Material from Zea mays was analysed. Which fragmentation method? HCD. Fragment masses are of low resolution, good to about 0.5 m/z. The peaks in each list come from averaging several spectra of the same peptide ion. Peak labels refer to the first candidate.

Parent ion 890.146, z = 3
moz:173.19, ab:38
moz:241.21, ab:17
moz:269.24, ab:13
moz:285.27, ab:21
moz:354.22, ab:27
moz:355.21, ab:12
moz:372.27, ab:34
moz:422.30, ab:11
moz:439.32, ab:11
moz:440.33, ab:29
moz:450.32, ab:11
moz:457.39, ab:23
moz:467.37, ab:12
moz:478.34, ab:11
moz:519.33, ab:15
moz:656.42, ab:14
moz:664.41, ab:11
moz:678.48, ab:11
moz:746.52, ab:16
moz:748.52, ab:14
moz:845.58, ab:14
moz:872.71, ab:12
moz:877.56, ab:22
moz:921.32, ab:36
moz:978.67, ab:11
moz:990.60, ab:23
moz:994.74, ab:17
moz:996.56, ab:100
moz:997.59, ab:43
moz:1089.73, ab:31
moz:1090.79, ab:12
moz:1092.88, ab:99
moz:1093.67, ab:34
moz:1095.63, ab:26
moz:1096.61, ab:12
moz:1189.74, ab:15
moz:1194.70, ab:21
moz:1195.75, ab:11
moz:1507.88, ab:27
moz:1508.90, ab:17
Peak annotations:
* 519.33 = y4
* 656.42 = y5
* 450.32 = y8^2+
* 996.56 = y9
* 1095.63 = y10
* 1194.70 = y11
* 1507.88 = y14
* 872.71 = y16^2+
* 921.32 = y17^2+
* 994.74 = y18^2+
* 1092.88 = y20^2+
* 372.27 = b4
* 354.22 = b4-18
* 467.37 = b5-18
* 664.41 = b7-17
* 173.19 = a2
* 457.39 = a5
* 997.59 = y9 isotope
* 1096.61 = y10 isotope
* 1195.75 = y11 isotope
* 1508.90 = y14 isotope
Best hit: SLNGLPVFPHVAEIVVPTAAHWADK - 0.99
Mods: none
Formula: C125H190N32O33
Calculated monoisotopic mass: 2667.4173 Da
Bond coverage: 12 of 24
Order not fixed by the main ion series: S1-G4, P6-V7, H10-V11, A12-I14, T18-A20, W22-K25